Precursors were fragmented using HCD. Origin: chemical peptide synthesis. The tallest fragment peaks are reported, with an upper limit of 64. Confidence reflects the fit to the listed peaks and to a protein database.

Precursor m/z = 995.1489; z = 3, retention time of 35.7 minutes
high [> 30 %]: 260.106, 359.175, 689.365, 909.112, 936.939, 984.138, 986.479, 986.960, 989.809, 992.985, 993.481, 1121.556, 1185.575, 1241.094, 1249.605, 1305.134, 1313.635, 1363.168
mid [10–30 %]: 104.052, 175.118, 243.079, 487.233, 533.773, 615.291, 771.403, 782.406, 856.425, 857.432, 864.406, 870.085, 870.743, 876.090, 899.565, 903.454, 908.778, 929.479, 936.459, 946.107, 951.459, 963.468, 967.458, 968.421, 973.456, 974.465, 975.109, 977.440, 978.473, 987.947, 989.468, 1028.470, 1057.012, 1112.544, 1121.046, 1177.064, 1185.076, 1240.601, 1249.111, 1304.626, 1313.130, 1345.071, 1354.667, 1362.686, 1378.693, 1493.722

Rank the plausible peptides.
MQVQQQQQLC(cam)GNYPTIHFGSTSFKR
ID confidence: 99%

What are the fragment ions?
M immonium at 104.052 | y1 at 175.118 | b2-17 at 243.079 | b2 at 260.106 | b3 at 359.175 | b4 at 487.233 | y9(2+) at 533.773 | b5 at 615.291 | y12(2+) at 689.365 | y7 at 782.406 | y15(2+) at 856.425 | y23(3+) at 908.778 | y23(3+) 13C at 909.112 | y8 at 929.479 | y16(2+) at 936.459 | y24(3+) at 951.459 | precursor-17(3+) at 989.468 | precursor-17(3+) 13C at 989.809 | y17(2+) at 992.985 | y17(2+) 13C at 993.481 | y18(2+) at 1057.012 | b9 at 1112.544 | y19(2+) at 1121.046 | y19(2+) 13C at 1121.556 | y20(2+) at 1185.076 | y20(2+) 13C at 1185.575 | y21-17(2+) at 1240.601 | y21-17(2+) 13C at 1241.094 | y21(2+) at 1249.111 | y22-17(2+) at 1304.626 | y22-17(2+) 13C at 1305.134 | y22(2+) at 1313.130 | y23(2+) at 1362.686